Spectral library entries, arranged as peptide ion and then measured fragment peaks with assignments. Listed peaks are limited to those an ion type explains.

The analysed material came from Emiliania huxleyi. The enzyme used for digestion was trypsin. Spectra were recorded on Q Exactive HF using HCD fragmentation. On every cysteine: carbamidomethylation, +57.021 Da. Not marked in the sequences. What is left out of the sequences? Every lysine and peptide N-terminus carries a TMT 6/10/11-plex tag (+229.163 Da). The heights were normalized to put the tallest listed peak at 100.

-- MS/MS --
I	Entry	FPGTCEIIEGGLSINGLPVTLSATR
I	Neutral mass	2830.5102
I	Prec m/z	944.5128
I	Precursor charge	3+
Mass | Abund | Ion
102.055 | 10 | immonium E
120.081 | 13 | immonium F
158.093 | 9 | y1-NH3
169.134 | 23 | int(PV-CO)
172.072 | 7 | int(NG)
173.129 | 19 | int(LS-CO)
175.119 | 33 | y1
183.113 | 16 | int(LS-H2O)
197.129 | 17 | int(PV)
201.124 | 15 | int(LS)
215.139 | 12 | int(TL)
230.171 | 62 | intact tag
240.135 | 12 | int(GLS-H2O)
243.134 | 20 | int(EI)
258.145 | 7 | int(GLS)
276.167 | 10 | y2
280.166 | 16 | int(PVT-H2O)
285.156 | 10 | int(ING)
290.081 | 17 | int(CE)
298.177 | 12 | int(PVT)
300.156 | 9 | int(IEG)
347.204 | 11 | y3
349.244 | 19 | a1
377.239 | 70 | b1
434.236 | 33 | y4
531.314 | 14 | b3
545.203 | 10 | int(PGTCE)
547.321 | 8 | y5
614.351 | 9 | b4-H2O
632.361 | 35 | b4
648.368 | 20 | y6
792.392 | 13 | b5
844.489 | 60 | y8
893.440 | 8 | a6
921.435 | 100 | b6
957.574 | 8 | y9
1014.595 | 20 | y10
1034.519 | 46 | b7
1128.637 | 8 | y11
1147.601 | 7 | b8
Conf.: 99%

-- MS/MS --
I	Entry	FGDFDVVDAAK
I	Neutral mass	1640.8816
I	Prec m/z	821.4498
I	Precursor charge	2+
Mass | Abund | Ion
120.081 | 10 | immonium F
230.170 | 100 | intact tag
349.243 | 5 | a1
376.276 | 31 | y1
377.239 | 7 | b1
429.302 | 3 | y2-H2O
434.260 | 4 | b2
447.313 | 8 | y2
518.350 | 19 | y3
549.287 | 25 | b3
633.377 | 3 | y4
811.382 | 16 | b5
910.449 | 4 | b6
1009.520 | 3 | b7
1093.608 | 2 | y8
1124.546 | 4 | b8
Conf.: 99%

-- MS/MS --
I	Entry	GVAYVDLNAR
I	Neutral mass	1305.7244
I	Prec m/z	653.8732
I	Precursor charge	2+
Mass | Abund | Ion
112.087 | 3 | immonium R-NH3
136.076 | 9 | immonium Y
158.093 | 9 | y1-NH3
175.119 | 23 | y1
229.130 | 4 | y2-NH3
230.171 | 100 | intact tag
246.156 | 3 | y2
259.197 | 3 | a1
287.192 | 14 | b1
343.173 | 3 | y3-NH3
358.265 | 8 | a2
386.260 | 12 | b2
429.303 | 2 | a3
457.298 | 9 | b3
473.284 | 23 | y4
592.366 | 3 | a4
620.361 | 9 | b4
834.456 | 10 | b6
Conf.: 99%

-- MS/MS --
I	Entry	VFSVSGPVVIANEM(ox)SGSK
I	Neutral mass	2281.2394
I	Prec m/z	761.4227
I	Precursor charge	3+
Mass | Abund | Ion
120.081 | 7 | immonium F
155.082 | 7 | int(GP)
169.134 | 32 | int(PV-CO)
197.129 | 7 | int(PV)
226.082 | 4 | int(NE-H2O)
230.170 | 100 | intact tag
242.114 | 4 | int(SGP)
244.093 | 4 | int(NE)
301.244 | 25 | a1
329.239 | 50 | b1
376.276 | 47 | y1
463.308 | 14 | y2
476.308 | 8 | b2
520.330 | 21 | y3
545.329 | 10 | b3-H2O
563.340 | 14 | b3
589.352 | 3 | y4-H2O
607.362 | 22 | y4
634.414 | 4 | a4
644.397 | 11 | b4-H2O
662.408 | 15 | b4
690.399 | 8 | y5-CH4SO
731.429 | 4 | b5-H2O
749.440 | 9 | b5
788.451 | 10 | b6-H2O
806.462 | 26 | b6
974.587 | 4 | a8
1002.583 | 13 | b8
1101.654 | 4 | b9
Conf.: 99%

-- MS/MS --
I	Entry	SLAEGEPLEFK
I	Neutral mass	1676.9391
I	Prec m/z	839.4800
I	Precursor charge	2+
Mass | Abund | Ion
120.081 | 4 | immonium F
183.149 | 8 | int(PL-CO)
187.072 | 1 | int(EG)
211.144 | 6 | int(PL)
230.170 | 100 | intact tag
289.207 | 18 | a1
317.203 | 58 | b1
340.187 | 6 | int(EPL)
376.276 | 29 | y1
402.292 | 17 | a2
412.277 | 5 | b2-H2O
430.287 | 46 | b2
473.329 | 7 | a3
487.256 | 4 | int(PLEF)
501.324 | 29 | b3
523.345 | 35 | y2
602.371 | 5 | a4
630.366 | 27 | b4
634.377 | 4 | y3-H2O
652.387 | 16 | y3
687.388 | 23 | b5
765.473 | 1 | y4
788.435 | 14 | a6
816.430 | 24 | b6
830.472 | 3 | prec-H2O²⁺
862.524 | 29 | y5
913.484 | 3 | b7
973.555 | 2 | y6-H2O
1026.569 | 4 | b8
1048.587 | 8 | y7
1155.610 | 5 | b9
1159.616 | 1 | y8-H2O
1177.628 | 3 | y8
1248.669 | 3 | y9
Conf.: 99%

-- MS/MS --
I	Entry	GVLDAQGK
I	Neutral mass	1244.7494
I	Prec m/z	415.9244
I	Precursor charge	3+
Mass | Abund | Ion
101.071 | 9 | immonium Q
158.093 | 4 | int(QG-CO)
159.077 | 10 | int(DA-CO)
186.088 | 3 | int(QG)
187.071 | 5 | int(DA)
188.642 | 3 | y1²⁺
200.103 | 4 | int(AQ)
217.152 | 5 | y2²⁺
229.118 | 4 | int(LD)
230.170 | 100 | intact tag
259.197 | 4 | a1
272.669 | 2 | y3-NH3²⁺
287.192 | 33 | b1
358.265 | 33 | a2
376.276 | 41 | y1
386.260 | 76 | b2
433.298 | 97 | y2
471.350 | 5 | a3
499.344 | 28 | b3
544.330 | 25 | y3-NH3
561.357 | 4 | y3
614.371 | 87 | b4
685.409 | 2 | b5
Conf.: 99%